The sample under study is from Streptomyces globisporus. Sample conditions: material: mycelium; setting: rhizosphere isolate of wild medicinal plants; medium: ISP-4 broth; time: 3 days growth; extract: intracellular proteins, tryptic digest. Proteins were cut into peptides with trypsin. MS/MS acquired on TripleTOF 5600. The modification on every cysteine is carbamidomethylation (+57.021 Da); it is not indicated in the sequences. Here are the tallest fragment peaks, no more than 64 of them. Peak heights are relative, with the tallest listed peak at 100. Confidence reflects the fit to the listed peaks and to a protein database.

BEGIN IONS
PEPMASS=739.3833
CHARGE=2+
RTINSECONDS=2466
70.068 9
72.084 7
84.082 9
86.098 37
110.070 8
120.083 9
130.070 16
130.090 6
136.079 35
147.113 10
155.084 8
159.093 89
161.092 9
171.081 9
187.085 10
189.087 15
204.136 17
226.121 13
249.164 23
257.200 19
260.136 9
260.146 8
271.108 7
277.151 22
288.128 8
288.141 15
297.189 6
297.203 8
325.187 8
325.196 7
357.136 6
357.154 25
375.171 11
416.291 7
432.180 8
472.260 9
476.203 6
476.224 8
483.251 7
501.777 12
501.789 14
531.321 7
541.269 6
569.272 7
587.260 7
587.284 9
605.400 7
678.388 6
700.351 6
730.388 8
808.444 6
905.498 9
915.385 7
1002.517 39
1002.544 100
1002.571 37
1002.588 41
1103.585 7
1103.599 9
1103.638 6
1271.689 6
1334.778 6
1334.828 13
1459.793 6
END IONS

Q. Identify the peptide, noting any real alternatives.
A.
#1 STWTPGAVFDLVGK, very strong, 99%

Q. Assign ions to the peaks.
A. 70.07 imm P | 72.08 imm V | 84.08 imm K-NH3 | 86.10 imm L/I | 120.08 imm F | 147.11 y1 | 159.09 imm W | 161.09 a2 | 171.08 b2-H2O | 189.09 b2 | 204.14 y2 | 226.12 internal-PGA | 325.19 internal-PGAV | 357.15 b3-H2O | 375.17 b3 | 416.29 y4 | 472.26 internal-PGAVF | 476.22 b4 | 501.79 y10²⁺ | 531.32 y5 | 587.28 internal-PGAVFD | 678.39 y6 | 730.39 precursor-H2O²⁺ | 905.50 y9 | 1002.57 y10 | 1103.60 y11 | 1271.69 y12-H2O

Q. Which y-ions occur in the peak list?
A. y1, y2, y4, y5, y6, y9, y10 and y11.

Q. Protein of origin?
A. Phosphoribosylformylglycinamidine cyclo-ligase (purM, A0ABN8V558), residues 278 to 291.